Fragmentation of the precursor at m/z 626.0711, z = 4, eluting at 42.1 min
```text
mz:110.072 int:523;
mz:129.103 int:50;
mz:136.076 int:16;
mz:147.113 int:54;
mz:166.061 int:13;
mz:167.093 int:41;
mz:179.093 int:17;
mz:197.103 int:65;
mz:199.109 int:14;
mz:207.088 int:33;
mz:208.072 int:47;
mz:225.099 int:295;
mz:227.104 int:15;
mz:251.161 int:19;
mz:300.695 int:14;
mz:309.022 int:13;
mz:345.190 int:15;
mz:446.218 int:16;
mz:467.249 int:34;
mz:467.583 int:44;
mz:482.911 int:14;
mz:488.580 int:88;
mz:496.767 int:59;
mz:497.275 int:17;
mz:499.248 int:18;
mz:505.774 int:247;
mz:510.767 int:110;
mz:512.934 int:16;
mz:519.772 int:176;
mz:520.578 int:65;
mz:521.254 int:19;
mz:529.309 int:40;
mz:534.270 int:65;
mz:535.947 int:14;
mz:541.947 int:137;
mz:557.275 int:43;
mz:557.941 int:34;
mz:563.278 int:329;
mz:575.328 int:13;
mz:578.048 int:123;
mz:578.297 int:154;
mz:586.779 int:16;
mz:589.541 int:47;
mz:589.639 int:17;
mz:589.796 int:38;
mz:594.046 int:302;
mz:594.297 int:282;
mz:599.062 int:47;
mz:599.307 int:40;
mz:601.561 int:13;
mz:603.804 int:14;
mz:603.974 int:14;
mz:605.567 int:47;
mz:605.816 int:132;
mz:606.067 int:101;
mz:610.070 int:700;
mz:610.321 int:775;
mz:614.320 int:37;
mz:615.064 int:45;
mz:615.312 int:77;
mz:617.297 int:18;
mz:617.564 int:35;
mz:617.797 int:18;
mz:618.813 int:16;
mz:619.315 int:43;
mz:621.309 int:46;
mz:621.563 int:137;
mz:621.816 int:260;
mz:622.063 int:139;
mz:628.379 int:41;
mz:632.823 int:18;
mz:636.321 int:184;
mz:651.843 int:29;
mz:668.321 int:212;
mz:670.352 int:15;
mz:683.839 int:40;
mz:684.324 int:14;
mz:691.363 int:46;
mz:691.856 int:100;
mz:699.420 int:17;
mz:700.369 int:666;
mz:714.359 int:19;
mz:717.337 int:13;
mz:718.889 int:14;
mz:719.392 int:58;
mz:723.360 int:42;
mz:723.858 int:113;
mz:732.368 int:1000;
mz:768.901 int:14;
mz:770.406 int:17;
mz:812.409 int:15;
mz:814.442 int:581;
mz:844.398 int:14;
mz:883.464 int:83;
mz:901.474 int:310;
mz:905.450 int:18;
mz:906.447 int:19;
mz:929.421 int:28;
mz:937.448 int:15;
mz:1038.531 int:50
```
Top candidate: TSRALVADSHPESERISM[+15.9949]RQSK, 0.90
Modified residues: oxidation on M18; Molecular formula: C101H173N35O37S; Precursor error: +4.0 ppm; Intensity explained: 67%; Cleavages seen: 10 of 21; From protein: Spectrin beta chain, non-erythrocytic 1 (SPTBN1, Q01082); Location: 1654-1675; Measured neutral mass: 2500.255 Da
Annotation: [(147.113, "y1"), (619.315, "y10++"), (683.839, "y11++"), (732.368, "y12++"), (488.580, "y12+++"), (534.270, "y13+++"), (563.278, "y14+++"), (937.448, "y16++"), (345.190, "b3"), (529.309, "b5"), (628.379, "b6"), (699.420, "b7"), (814.442, "b8"), (901.474, "b9"), (1038.531, "b10"), (519.772, "b10++"), (632.823, "b12++"), (129.103, "y1-H2O"), (610.321, "y10-H2O++"), (651.843, "y11-CH4SO++"), (700.369, "y12-CH4SO++"), (723.360, "y12-H2O++"), (723.858, "y12-NH3++"), (905.450, "y16-CH4SO++"), (883.464, "b9-H2O"), (510.767, "b10-H2O++"), (610.070, "p-CH4SO++++"), (621.563, "p-H2O++++"), (621.816, "p-NH3++++"), (197.103, "internal-SH-CO"), (199.109, "internal-PE-CO"), (207.088, "internal-SH-H2O"), (225.099, "internal-SH"), (227.104, "internal-PE"), (110.072, "immonium H"), (622.063, "p-NH3++++ iso1")]

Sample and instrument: The sample was sourced from Homo sapiens. Sample conditions: method: Q Exactive, LC-MS/MS. Cleaved with trypsin. The spectra were recorded with HCD fragmentation.